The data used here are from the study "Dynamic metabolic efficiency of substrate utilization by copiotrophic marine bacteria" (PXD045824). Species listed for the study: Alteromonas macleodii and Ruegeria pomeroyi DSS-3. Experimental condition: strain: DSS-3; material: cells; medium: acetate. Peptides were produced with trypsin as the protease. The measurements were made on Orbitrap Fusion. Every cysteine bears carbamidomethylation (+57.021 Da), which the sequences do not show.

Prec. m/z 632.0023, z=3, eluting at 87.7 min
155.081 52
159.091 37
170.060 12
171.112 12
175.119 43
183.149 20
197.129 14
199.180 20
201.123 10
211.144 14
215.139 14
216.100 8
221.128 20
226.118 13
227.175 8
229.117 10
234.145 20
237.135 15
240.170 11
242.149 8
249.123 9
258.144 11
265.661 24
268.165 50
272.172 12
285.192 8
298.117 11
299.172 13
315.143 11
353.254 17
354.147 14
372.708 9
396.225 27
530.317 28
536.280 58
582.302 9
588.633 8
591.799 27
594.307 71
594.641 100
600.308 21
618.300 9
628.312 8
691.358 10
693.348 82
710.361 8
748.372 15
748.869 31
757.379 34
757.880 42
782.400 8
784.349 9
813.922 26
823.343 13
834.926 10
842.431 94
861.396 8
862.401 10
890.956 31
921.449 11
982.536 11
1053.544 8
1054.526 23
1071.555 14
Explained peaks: {"y_1": 175.119, "y_4": 530.317, "y_4++": 265.661, "y_6++": 372.708, "y_9": 1071.555, "y_9++": 536.280, "y_10++": 600.308, "y_11++": 693.348, "y_12++": 757.379, "y_13++": 813.922, "y_14++": 842.431, "y_15++": 890.956, "y_15+++": 594.307, "b_2": 211.144, "b_3": 268.165, "y_5-NH3": 628.312, "y_9-H2O": 1053.544, "y_9-NH3": 1054.526, "y_10-NH3++": 591.799, "y_12-H2O++": 748.372, "y_12-NH3++": 748.869, "a_2": 183.149, "a_3": 240.170, "internal PG": 155.081, "internal GL": 171.112, "internal EV-CO": 201.123, "internal QP": 226.118, "internal EV": 229.117, "internal LQ": 242.149, "internal GLQ": 299.172, "internal QW": 315.143, "internal PGLQ": 396.225, "internal PGLQW": 582.302, "internal PGLQWQ": 710.361, "immonium W": 159.091, "y_15+++ isotope": 594.641, "y_12++ isotope": 757.880}
Best match: LPGLQWQPTEVDAQRR (very high, 99%)
Formula: C83H132N26O25
Mass error: -0.3 ppm
Bonds covered: 10 of 15
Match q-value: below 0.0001
From protein: Methyltransferase (SPO0641, Q5LVQ9)
Residues: 64-79
Species: Ruegeria pomeroyi
Neutral mass: 1892.985 Da